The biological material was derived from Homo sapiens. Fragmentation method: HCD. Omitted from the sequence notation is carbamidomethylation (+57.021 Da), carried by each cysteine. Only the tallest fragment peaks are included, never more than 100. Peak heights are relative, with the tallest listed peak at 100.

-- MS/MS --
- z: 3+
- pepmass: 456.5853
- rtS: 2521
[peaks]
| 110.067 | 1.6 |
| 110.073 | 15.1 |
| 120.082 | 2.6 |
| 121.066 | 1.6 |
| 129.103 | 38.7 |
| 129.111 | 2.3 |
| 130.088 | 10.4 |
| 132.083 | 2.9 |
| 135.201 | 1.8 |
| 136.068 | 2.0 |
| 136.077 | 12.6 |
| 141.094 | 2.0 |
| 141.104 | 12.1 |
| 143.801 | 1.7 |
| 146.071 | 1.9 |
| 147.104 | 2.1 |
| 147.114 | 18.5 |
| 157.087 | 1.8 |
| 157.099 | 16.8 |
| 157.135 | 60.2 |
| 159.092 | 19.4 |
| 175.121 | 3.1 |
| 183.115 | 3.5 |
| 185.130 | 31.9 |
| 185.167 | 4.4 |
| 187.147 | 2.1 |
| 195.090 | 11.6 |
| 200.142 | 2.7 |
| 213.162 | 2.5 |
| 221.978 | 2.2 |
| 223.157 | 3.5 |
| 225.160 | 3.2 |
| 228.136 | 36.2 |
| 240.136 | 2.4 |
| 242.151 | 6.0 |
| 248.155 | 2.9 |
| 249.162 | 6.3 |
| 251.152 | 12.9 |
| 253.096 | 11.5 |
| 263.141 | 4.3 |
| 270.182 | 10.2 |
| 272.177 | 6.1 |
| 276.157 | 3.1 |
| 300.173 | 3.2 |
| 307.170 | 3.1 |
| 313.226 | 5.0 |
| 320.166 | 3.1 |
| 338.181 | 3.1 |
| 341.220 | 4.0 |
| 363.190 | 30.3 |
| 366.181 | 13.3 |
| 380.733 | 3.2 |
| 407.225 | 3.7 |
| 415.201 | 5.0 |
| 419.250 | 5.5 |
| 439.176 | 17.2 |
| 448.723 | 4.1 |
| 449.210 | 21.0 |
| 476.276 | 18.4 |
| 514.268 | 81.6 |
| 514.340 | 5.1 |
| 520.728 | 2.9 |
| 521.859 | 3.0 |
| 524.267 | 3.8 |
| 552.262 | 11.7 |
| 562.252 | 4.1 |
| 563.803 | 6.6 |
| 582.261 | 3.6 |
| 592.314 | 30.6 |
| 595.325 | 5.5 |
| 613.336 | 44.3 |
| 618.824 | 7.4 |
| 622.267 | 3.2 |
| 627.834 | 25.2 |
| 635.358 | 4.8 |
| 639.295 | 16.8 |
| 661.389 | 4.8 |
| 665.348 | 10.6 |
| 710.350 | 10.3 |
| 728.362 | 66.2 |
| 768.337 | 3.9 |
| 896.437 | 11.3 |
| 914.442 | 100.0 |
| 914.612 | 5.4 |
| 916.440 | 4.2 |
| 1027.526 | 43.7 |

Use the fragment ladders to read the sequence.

A neutral mass of 1366.734 Da follows from the precursor at m/z 456.5853 with charge 3+.

Beginning at water plus a proton (19.018), read the y ions from the C-terminus:
y1 147.114: +128.096 = K
y2 276.157: +129.043 = E
y3 363.190: +87.033 = S
y4 476.276: +113.086 = L/I
y5 613.336: +137.060 = H
y6 728.362: +115.026 = D
y7 914.442: +186.080 = W
y8 1027.526: +113.084 = L/I
From the end of the y ladder to the whole peptide (MH+): 340.22 = a gap, left open

b fragments, read from the N-terminus, starting with one proton (1.007):
b2 185.130: +184.123 = a gap consistent with A + L/I
b3 242.151: +57.021 = G
b4 341.220: +99.069 = V

The steps fix <gap 184.123>GVLWDHLSEK, where a mass stands for residues that they leave open. L is written for L/I.

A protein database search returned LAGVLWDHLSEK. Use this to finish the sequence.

The gap of 184.123 is LA, calculated 184.121.
The whole peptide comes to 1366.725 Da, against 1366.734 measured.

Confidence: 0.99
Assigned peaks: immonium H 110.073; y1-H2O 129.103; y1-NH3 130.088; y1 147.114; internal-GV 157.099; a2 157.135; immonium W 159.092; b2 185.130; internal-VL-CO 185.167; internal-VL 213.162; internal-HL-CO 223.157; internal-AGV 228.136; b3 242.151; internal-HL 251.152; internal-DH 253.096; internal-GVL 270.182; internal-LW-CO 272.177; y2 276.157; internal-LW 300.173; y5++ 307.170; a4 313.226; b4 341.220; y3 363.190; internal-DHL 366.181; internal-LWD 415.201; internal-WDH 439.176; y7-H2O++ 448.723; y7-NH3++ 449.210; y4 476.276; y8++ 514.268; internal-LWDH 552.262; y9++ 563.803; y10++ 592.314; y5-H2O 595.325; y5 613.336; y11-H2O++ 618.824; y11++ 627.834; y6-H2O 710.350; y6 728.362; y7-H2O 896.437; y7 914.442; y8 1027.526